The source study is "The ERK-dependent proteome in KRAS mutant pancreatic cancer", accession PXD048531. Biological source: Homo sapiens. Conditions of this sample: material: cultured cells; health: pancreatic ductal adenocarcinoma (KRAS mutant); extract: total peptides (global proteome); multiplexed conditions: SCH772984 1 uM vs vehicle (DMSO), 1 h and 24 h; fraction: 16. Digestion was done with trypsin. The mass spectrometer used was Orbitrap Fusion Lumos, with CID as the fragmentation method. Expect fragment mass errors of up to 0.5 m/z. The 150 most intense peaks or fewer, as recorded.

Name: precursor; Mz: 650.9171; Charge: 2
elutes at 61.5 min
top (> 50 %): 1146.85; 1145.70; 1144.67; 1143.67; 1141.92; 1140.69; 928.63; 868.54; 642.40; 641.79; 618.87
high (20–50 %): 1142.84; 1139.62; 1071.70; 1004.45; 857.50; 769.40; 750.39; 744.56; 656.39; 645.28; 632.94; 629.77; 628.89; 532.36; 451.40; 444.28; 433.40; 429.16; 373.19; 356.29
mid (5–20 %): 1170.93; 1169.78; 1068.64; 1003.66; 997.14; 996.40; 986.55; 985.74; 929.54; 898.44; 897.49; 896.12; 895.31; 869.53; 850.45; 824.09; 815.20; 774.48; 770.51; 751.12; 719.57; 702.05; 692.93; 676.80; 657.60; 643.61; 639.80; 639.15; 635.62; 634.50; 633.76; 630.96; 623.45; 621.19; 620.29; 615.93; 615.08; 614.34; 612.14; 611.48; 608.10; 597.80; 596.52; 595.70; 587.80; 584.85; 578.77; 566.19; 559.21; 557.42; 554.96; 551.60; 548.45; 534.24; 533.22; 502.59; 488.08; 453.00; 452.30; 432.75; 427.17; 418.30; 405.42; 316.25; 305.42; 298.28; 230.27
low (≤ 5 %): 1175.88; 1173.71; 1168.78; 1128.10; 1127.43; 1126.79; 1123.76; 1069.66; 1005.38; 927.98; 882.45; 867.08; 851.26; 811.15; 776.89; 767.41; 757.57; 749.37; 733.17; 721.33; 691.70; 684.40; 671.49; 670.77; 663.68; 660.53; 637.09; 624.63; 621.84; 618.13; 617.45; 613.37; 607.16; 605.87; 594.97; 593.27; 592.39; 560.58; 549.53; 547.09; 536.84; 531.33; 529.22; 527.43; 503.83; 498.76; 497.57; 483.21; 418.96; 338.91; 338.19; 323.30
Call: (+304.21)-QVLVLAPTR (confident, 99%)
Mods: a TMTpro tag on the N-terminus | Elemental formula: C53[13C]7H106N14[15N]2O15 | Calculated monoisotopic mass: 1299.8199 Da | Precursor error: -0.2 ppm | Matched intensity: 25% | Backbone bonds with an ion: 7 of 8 | From protein: Nucleolar RNA helicase 2 (DDX21, Q9NR30) | Protein positions: 262-270 | Peptide ends: one end was not made by the enzyme | Order taken from the database: P7-T8
Peak annotations: 373.19 -> y3, 405.42 -> a1, 433.40 -> b1, 444.28 -> y4, 532.36 -> b2, 533.22 -> b2 iso1, 557.42 -> y5, 617.45 -> a3, 641.79 -> precursor-H2O(2+), 645.28 -> b3, 656.39 -> y6, 744.56 -> b4, 769.40 -> y7, 770.51 -> y7 iso1, 857.50 -> b5, 868.54 -> y8, 869.53 -> y8 iso1, 928.63 -> b6, 929.54 -> b6 iso1, 1126.79 -> b8